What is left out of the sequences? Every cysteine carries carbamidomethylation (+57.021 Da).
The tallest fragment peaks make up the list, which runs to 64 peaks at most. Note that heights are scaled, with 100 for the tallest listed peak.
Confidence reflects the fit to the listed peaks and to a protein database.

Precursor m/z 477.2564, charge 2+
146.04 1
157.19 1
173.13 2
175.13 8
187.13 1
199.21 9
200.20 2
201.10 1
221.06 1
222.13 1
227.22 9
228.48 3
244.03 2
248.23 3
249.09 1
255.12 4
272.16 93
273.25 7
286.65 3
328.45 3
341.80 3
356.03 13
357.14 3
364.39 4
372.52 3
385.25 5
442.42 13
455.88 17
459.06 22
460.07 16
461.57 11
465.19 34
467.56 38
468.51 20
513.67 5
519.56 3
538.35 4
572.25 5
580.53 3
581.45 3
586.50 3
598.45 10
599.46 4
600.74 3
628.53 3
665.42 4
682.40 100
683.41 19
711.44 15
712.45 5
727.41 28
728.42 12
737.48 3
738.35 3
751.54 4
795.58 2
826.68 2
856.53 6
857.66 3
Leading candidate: ILENPDPR 0.60; alternatively LLENPDPR 0.20
Precursor neutral mass: 952.498 Da
Labelled peaks for the leading candidate: 682.40 b6; 272.16 y2; 727.41 y6; 683.41 b6 isotope; 728.42 y6 isotope; 598.45 y5; 227.22 b2; 199.21 a2; 175.13 y1; 665.42 b6-NH3; 599.46 y5 isotope; 255.12 y2-NH3; 364.39 y6++; 157.19 y1-H2O

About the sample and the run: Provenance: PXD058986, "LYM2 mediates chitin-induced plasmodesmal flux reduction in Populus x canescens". Sample organism: Populus tremula x Populus alba. Conditions of this sample: strain: INRA 717-1B4; material: leaf; extract: chitin bead affinity pull-down, SDS-PAGE gel slice in-gel tryptic digest. Enzymatic digestion was performed using trypsin. Instrument for these spectra: LTQ Orbitrap Velos. Low-resolution MS/MS; allow 0.5 m/z on fragment masses.